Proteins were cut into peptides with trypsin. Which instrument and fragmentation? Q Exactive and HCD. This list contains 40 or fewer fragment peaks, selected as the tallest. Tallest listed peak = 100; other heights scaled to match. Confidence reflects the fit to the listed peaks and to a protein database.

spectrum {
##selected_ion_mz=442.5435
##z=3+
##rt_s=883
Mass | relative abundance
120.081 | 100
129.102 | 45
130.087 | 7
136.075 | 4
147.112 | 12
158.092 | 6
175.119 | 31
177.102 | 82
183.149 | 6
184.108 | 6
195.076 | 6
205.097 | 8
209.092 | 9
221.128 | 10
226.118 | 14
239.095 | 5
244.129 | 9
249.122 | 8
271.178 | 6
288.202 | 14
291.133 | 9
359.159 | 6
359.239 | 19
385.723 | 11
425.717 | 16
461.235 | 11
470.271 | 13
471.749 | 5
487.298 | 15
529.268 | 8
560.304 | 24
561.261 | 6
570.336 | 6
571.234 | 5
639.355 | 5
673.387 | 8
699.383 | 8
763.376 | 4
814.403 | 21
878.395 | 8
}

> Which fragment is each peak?
  175.12 y1 +R
  288.20 y2 +I
  359.24 y3 +A
  487.30 y4 +Q
  763.38 y6 +EM(+15.99)
  878.40 y7 +D
  561.26 y9++ +DK
  205.10 b2 +GF
  158.09 y1-NH3
  271.18 y2-NH3
  470.27 y4-NH3
  570.34 y5-CH4SO
  814.40 y7-CH4SO
  529.27 y9-CH4SO++
  177.10 a2
  244.13 int DK
  120.08 imm. F

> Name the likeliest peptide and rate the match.
GFDKDEM(+15.99)QAIR [almost certain, 99%]